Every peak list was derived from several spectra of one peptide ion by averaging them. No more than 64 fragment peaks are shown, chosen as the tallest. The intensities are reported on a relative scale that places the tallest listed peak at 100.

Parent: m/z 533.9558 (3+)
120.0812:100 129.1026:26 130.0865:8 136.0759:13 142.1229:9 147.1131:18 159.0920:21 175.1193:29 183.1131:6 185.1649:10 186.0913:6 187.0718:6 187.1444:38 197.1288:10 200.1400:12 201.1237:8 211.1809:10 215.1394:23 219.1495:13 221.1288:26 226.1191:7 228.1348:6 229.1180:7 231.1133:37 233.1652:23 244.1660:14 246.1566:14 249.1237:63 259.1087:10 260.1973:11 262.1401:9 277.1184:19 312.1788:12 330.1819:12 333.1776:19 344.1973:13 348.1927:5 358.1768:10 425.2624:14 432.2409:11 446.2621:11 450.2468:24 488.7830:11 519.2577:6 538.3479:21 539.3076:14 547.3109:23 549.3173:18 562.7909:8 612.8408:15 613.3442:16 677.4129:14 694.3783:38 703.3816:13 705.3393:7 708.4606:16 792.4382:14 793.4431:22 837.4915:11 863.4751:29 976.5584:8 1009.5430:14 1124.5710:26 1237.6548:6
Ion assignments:
  120.08 imm. F
  175.12 y1
  246.16 y2
  249.12 a2
  259.11 b2-H2O
  277.12 b2
  348.19 a3
  358.18 b3-H2O
  432.24 y8++
  450.25 y4
  488.78 y9++
  539.31 y10++
  549.32 y5
  612.84 y11++
  613.34 y11++ M+1
  677.41 y6
  792.44 y7
  863.48 y8
  976.56 y9
Candidates, best first:
#1 EFVFTIADKVGFAR, 0.99
Modifications: none
Calculated mass: 1598.8457 Da
Matched intensity: 39%
Cleavages seen: 11 of 13
Protein match: D-tagatose-1,6-bisphosphate aldolase subunit GatZ (gatZ, P0C8J8)
Protein positions: 66-79
Organism: Escherichia coli
Order taken from the database: E1-F2, G11-F12

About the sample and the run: Source organism: Escherichia coli. Fragmentation mode: HCD.